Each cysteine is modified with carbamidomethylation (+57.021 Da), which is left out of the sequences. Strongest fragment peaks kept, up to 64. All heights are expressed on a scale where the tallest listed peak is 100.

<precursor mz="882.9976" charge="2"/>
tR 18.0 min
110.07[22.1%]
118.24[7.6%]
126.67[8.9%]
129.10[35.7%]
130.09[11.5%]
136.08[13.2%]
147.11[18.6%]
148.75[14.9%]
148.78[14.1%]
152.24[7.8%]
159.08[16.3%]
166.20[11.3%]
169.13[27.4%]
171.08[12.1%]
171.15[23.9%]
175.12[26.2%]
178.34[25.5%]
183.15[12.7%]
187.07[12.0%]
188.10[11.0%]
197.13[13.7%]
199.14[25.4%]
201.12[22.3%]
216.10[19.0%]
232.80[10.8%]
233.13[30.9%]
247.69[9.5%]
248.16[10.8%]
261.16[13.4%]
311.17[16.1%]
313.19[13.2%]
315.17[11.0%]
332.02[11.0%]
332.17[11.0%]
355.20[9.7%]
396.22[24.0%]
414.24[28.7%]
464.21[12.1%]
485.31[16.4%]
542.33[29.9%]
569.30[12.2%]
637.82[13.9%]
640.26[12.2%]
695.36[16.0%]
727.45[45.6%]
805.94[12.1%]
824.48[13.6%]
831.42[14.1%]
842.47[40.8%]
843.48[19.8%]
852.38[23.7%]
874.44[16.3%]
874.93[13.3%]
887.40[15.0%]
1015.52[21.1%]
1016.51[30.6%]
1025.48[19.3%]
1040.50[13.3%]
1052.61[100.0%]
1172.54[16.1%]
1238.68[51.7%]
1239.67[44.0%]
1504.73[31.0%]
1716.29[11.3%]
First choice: VVNTLGEPIDGKGPIGAK (very strong)
Modifications: none
Chemical formula: C78H133N21O25
Monoisotopic mass: 1763.9781 Da
Precursor mass error: +1.4 ppm
Intensity explained: 39%
Bond coverage: 10 of 17
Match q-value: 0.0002
From protein: ATP synthase subunit alpha (atpA, Q9KNH3)
Protein's organism: Vibrio cholerae
Residues whose order the peaks leave open: G6-E7, P8-I9, G11-K12, P14-A17
Peak assignments: 147.11 = y1 | 485.31 = y5 | 542.33 = y6 | 727.45 = y8 | 842.47 = y9 | 1052.61 = y11 | 1238.68 = y13 | 199.14 = b2 | 313.19 = b3 | 414.24 = b4 | 129.10 = y1-H2O | 130.09 = y1-NH3 | 201.12 = y2-NH3 | 396.22 = b4-H2O | 171.15 = a2 | 315.17 = internal VNT

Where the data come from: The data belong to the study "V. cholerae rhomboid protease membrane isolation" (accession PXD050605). Source species: Vibrio cholerae O1 biovar El Tor str. N16961. Recorded for this sample: strain: N16961; material: membrane fraction; fraction: gel band 10. The protein sample was treated with trypsin for digestion. Instrument: Orbitrap Fusion Lumos.